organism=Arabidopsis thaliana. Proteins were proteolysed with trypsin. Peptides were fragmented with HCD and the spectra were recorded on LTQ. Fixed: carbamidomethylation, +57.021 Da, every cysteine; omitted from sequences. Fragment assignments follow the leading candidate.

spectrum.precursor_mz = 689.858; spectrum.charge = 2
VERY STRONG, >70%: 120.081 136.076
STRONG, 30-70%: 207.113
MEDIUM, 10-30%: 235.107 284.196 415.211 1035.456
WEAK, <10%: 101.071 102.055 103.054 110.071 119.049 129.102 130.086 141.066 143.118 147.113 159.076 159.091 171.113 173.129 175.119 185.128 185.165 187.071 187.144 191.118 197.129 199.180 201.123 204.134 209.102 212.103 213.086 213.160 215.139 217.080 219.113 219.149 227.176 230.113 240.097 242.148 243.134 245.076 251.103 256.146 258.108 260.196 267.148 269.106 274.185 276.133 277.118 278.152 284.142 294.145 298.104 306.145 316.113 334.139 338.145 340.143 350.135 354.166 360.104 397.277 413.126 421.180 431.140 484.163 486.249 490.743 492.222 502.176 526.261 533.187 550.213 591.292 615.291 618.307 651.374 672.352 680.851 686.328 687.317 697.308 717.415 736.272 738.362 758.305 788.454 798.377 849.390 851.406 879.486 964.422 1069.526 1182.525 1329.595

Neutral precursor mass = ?
A neutral mass of 1377.701 Da follows from (m/z − 1.00728) × 2.

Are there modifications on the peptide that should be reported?
The answer is no.

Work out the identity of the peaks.
y1 +K 147.113
y2 +L 260.196
y5 +VEY 651.374
y7 +EV 879.486
b2 +QE 258.108
y1-H2O 129.102
y1-NH3 130.086
b2-H2O 240.097
b3-NH3 354.166
a1 101.071
a2 230.113
precursor-H2O++ 680.851
immonium E 102.055
immonium Y 136.076

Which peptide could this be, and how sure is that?
#1 QELEEVVEYLK [98%]
Likely interfering peptide: YAADEDAFFADYAEAHMK/3 at m/z 688.96, with b2 235.107, y2 278.152, b3 306.145, y3 415.211, y4 486.249, b5 550.213, y5 615.291, y6 686.328, y7 849.390, y8 964.422, y9 1035.456, y10 1182.525, y11 1329.595